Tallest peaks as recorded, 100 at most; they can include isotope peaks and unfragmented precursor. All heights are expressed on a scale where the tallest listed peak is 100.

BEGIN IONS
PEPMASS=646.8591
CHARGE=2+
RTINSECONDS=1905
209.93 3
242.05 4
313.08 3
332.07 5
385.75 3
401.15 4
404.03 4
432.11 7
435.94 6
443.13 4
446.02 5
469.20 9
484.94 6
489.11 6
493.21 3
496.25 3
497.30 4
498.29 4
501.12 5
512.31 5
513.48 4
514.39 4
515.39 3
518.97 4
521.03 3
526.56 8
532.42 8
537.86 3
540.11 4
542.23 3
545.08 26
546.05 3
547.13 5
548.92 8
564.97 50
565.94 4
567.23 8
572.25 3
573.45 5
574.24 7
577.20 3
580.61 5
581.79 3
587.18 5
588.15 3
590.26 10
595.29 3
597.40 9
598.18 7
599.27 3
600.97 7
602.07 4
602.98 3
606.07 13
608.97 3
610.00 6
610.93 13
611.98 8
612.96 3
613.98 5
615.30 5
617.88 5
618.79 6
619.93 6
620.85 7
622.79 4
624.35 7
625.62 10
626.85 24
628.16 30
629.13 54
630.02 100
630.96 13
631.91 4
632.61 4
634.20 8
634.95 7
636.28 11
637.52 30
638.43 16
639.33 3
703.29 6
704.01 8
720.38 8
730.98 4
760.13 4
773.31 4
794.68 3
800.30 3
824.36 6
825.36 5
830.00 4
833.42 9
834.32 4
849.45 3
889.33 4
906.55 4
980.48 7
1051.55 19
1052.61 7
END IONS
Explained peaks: {"469.20": "y5", "720.38": "y7 +NH", "833.42": "y8 +L", "980.48": "y9 +F", "1051.55": "y10 +A", "526.56": "y10++", "590.26": "y11++ +Q", "242.05": "b2 +IQ", "313.08": "b3 +A", "824.36": "b7", "703.29": "y7-NH3", "443.13": "b4-NH3", "564.97": "b11-H2O++", "834.32": "y8 isotope", "1052.61": "y10 isotope"}
Top hit: IQAFLNHPAGPK
Certainty: secure
Elemental formula: C60H93N17O15
Calculated mass: 1291.7037 Da
Intensity explained: 18%
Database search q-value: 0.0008
Observed mass: 1291.704 Da

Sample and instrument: Proteins were subjected to digestion with trypsin. Fragmented by CID. Expect fragment mass errors of up to 0.5 m/z.